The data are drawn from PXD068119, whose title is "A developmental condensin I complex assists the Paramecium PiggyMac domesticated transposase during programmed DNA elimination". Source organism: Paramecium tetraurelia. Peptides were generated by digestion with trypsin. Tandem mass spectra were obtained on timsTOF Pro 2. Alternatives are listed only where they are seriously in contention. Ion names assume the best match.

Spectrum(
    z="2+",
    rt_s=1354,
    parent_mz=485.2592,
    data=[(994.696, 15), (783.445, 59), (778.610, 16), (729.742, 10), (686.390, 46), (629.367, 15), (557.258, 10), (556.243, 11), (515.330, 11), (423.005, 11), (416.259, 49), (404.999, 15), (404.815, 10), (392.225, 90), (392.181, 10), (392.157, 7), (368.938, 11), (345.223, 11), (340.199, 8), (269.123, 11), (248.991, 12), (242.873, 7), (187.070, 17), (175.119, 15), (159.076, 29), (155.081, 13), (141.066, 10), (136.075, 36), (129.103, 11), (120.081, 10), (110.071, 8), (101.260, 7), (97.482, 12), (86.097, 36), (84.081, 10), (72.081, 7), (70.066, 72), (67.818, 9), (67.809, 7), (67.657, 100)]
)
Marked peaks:
175.12 y1+ +R
345.22 y3+ +GI
416.26 y4+ +A
515.33 y5+ +V
629.37 y6+ +N
686.39 y7+ +G
783.45 y8+ +P
392.23 y8++
187.07 b2+ +GE
159.08 a2+
155.08 internal PG
269.12 internal PGN
70.07 P immonium
72.08 V immonium
86.10 L/I immonium
Match: GEPGNVAGIR (confidence 99%)
PTMs: none
Formula: C40H68N14O14
Monoisotopic mass: 968.5039 Da
Intensity explained: 56%
Cleavages seen: 7 of 9
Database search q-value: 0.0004
Protein match: Profilin (GSPATT00028852001, A0BH00)
Observed mass: 968.504 Da
Order taken from the database: G1-E2, G8-I9